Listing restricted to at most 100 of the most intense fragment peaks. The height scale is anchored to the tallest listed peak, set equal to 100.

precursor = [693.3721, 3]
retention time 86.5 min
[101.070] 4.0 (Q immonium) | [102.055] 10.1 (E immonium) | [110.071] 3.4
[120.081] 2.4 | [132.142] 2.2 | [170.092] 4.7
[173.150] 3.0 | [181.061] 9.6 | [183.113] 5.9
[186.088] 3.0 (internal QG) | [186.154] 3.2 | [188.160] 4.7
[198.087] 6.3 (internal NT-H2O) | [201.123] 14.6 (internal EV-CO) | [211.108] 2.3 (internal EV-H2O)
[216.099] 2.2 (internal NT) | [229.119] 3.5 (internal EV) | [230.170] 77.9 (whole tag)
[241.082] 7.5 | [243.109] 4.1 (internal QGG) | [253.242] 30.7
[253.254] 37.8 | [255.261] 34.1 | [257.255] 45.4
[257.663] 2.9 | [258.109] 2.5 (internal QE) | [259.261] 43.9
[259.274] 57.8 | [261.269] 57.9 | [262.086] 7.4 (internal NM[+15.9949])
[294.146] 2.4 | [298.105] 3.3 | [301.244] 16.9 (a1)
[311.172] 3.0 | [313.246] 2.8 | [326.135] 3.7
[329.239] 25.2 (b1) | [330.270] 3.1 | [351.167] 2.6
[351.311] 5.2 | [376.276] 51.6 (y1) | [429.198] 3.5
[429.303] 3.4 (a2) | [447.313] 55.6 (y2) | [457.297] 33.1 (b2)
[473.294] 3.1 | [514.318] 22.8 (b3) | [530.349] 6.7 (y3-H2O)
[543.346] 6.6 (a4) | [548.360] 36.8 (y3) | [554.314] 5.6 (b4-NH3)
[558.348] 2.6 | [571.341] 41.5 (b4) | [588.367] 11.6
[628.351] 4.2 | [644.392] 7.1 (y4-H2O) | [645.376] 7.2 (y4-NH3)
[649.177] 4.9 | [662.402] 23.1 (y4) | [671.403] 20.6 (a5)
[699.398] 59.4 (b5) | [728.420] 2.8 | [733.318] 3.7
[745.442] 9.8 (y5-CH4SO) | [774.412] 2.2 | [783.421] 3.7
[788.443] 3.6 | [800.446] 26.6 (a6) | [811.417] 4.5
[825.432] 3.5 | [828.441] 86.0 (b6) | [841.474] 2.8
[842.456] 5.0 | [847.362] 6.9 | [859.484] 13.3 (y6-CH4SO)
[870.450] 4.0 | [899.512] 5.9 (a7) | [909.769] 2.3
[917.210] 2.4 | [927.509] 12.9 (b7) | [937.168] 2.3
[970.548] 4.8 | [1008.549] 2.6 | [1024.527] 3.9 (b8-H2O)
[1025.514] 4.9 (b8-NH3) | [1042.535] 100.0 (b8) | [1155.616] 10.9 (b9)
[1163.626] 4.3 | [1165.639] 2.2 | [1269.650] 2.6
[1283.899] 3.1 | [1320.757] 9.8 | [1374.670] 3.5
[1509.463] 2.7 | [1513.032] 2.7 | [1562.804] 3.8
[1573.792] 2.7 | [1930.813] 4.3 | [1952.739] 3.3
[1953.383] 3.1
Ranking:
* [+229.1629]-VQGGQEVDINM[+15.9949]NTAK[+229.1629], 0.99
PTMs: a TMT 6/10/11-plex tag on the N-terminus, oxidation on M11 and a TMT 6/10/11-plex tag on K15
Elemental formula: C81[13C]8H150N22[15N]2O30S
Mass error: +3.1 ppm
Matched intensity: 62%
Bond coverage: 13 of 14
Protein: Hemicentin (MGAL_10B047027, A0A8B6FU41)
Position in protein: 777-791
Organism: Mytilus galloprovincialis
Precursor neutral mass: 2077.094 Da
Order not fixed by the main ion series: N10-M11

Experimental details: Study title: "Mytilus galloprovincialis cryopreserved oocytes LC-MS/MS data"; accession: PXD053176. Sample species: Mytilus galloprovincialis. The protein sample was treated with trypsin for digestion. Instrument of acquisition: LTQ Orbitrap Elite.